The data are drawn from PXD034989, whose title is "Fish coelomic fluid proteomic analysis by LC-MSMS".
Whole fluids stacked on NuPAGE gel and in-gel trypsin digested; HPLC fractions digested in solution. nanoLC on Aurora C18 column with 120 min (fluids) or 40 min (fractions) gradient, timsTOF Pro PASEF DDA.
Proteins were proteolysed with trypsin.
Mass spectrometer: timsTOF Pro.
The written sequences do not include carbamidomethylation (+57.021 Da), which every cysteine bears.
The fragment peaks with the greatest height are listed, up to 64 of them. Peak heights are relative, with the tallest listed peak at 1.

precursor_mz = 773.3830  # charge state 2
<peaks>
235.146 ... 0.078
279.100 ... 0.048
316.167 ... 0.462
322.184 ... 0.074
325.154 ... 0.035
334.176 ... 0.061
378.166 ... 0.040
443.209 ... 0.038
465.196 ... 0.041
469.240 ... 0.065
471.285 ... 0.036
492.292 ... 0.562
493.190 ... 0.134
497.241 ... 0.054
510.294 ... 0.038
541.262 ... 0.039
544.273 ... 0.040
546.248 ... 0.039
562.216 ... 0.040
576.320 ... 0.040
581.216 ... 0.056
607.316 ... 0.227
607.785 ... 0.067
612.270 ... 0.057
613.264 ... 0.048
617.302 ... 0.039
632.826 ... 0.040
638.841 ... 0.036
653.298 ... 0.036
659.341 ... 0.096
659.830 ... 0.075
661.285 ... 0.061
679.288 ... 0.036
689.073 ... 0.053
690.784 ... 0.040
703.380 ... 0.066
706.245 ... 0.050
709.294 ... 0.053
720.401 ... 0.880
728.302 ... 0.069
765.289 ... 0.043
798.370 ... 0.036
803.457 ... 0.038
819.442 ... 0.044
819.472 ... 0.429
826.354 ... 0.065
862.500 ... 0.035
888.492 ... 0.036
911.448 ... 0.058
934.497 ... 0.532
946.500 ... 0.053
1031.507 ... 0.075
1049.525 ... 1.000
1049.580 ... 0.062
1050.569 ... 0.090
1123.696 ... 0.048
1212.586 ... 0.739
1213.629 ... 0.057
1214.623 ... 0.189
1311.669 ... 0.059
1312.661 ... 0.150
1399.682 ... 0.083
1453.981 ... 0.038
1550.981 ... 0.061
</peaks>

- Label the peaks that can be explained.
  y2 (322.184), y4 (492.292), y5 (607.316), y6 (720.401), y7 (819.472), y8 (934.497), y9 (1049.525), y10 (1212.586), y11 (1311.669), b3 (334.176), b4 (497.241), b5 (612.270), b7 (826.354), y6-NH3 (703.380), y9-H2O (1031.507), b3-H2O (316.167), a4 (469.240), a7 (798.370), VYD internal (378.166), SVYD internal (465.196), VYDD internal (493.190)

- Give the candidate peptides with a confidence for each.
  * FSVYDDVLDGIFR (almost certain)

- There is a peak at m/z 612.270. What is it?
  What appears at m/z 612.270 is b5, namely the first 5 residues (FSVYD), charge 1+.

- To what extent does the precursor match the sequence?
  m/z (calc) = 773.3828; error = +0.2 ppm.

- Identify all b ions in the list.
  b3, b4, b5 and b7.

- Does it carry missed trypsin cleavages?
  No missed sites.